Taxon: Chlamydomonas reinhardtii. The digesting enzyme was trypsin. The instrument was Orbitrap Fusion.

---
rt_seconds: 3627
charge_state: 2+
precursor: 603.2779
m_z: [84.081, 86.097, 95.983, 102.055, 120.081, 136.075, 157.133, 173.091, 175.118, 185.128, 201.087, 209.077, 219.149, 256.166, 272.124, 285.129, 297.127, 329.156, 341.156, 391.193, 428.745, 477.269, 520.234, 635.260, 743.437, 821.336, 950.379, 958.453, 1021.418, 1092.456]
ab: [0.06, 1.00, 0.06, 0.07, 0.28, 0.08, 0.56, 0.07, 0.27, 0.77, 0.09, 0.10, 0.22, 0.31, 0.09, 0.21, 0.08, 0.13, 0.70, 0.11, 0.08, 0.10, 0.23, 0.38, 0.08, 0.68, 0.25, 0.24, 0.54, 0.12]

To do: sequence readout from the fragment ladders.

Precursor record: m/z 603.2779 | charge 2+ | neutral mass 1204.541 Da.

y ladder (C-terminus first), start = water + proton (19.018):
y1 175.118: +156.100 = R
y3 391.193: +216.075 = tentatively C + L/I, or D + T, or E + S, order unknown
y4 520.234: +129.041 = E
y5 635.260: +115.026 = D
y6 821.336: +186.076 = W
y7 950.379: +129.043 = E
y8 1021.418: +71.039 = A
y9 1092.456: +71.038 = A
The gap from the last y ion to the whole peptide (MH+) is 113.09, which corresponds to L/I

Starting from a proton (1.007), the b series reads from the N-terminus:
b2 185.128: +184.121 = tentatively A + L/I, order unknown
b3 256.166: +71.038 = A

Putting the steps together: LAAEWDE<gap 216.075>R. This is not a full sequence. L = Leu or Ile.

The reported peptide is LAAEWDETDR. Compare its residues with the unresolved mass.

The gap of 216.075 is TD, calculated 216.075.
The peptide's calculated mass is 1204.536 Da.

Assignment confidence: very high, 99%
Ion assignments:
86.097  Imm-L/I
102.055  Imm-E
157.133  a2
173.091  internal-AE-CO
175.118  y1
185.128  b2
201.087  internal-AE
256.166  b3
272.124  internal-AAE
391.193  y3
520.234  y4
635.260  y5
821.336  y6
950.379  y7
1021.418  y8
1092.456  y9